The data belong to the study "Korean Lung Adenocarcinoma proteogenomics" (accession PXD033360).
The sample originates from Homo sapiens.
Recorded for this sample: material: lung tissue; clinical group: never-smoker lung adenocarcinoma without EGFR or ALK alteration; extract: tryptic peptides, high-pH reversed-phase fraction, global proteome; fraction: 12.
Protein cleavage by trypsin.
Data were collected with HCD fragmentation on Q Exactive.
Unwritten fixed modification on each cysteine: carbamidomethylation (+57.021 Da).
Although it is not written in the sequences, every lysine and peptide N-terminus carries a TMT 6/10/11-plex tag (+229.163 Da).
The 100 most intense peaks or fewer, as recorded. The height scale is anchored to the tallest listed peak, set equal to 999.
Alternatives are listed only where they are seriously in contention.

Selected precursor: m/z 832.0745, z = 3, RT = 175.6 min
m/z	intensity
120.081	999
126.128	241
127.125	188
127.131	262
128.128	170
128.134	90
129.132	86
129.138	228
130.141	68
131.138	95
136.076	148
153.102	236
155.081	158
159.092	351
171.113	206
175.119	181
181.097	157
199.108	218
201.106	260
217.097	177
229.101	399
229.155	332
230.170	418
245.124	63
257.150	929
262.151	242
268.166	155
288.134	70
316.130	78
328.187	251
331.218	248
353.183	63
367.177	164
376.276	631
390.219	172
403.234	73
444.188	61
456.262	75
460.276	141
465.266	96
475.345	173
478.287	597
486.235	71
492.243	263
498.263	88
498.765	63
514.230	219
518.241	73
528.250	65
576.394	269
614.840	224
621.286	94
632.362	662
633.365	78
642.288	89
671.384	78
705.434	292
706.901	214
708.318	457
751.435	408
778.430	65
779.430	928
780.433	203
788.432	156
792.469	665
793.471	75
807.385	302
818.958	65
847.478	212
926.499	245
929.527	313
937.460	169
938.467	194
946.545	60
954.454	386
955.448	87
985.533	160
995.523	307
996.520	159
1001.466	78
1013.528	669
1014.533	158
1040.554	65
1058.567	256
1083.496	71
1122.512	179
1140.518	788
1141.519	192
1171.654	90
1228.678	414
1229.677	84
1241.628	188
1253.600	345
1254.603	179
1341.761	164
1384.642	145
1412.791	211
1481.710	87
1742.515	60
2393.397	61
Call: TFPGFFSPMLGEFVSETESR (0.99)
Mods: only the fixed ones
Formula: C112[13C]4H169N24[15N]O34S
Calculated monoisotopic mass: 2493.2089 Da
Error: -2.9 ppm
Bond coverage: 17 of 19
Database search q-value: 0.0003
Protein: Fibrinogen alpha chain (FGA, P02671)
Residues: 528-547
Species: Homo sapiens
Residues the ladder does not order: P3-G4, T17-E18
Fragment annotation: 120.081: immonium F | 126.128: reporter ion | 127.125: reporter ion | 127.131: reporter ion | 128.128: reporter ion | 128.134: reporter ion | 129.132: reporter ion | 129.138: reporter ion | 130.141: reporter ion | 131.138: reporter ion | 155.081: internal PG | 171.113: internal LG | 175.119: y(1) | 201.106: internal PM-CO | 229.101: internal PM | 230.170: tag ion | 245.124: y(2)-NH3 | 262.151: y(2) | 331.218: b(1) | 460.276: b(2)-H2O | 478.287: b(2) | 492.243: y(4) | 528.250: internal PMLGE | 621.286: y(5) | 632.362: b(4) | 633.365: b(4) M+1 | 708.318: y(6) | 751.435: a(5) | 779.430: b(5) | 780.433: b(5) M+1 | 807.385: y(7) | 926.499: b(6) | 954.454: y(8) | 955.448: y(8) M+1 | 985.533: a(7) | 995.523: b(7)-H2O | 996.520: b(7)-H2O M+1 | 1013.528: b(7) | 1014.533: b(7) M+1 | 1083.496: y(9) | 1122.512: y(10)-H2O | 1140.518: y(10) | 1141.519: y(10) M+1 | 1241.628: b(9) | 1253.600: y(11) | 1254.603: y(11) M+1 | 1384.642: y(12)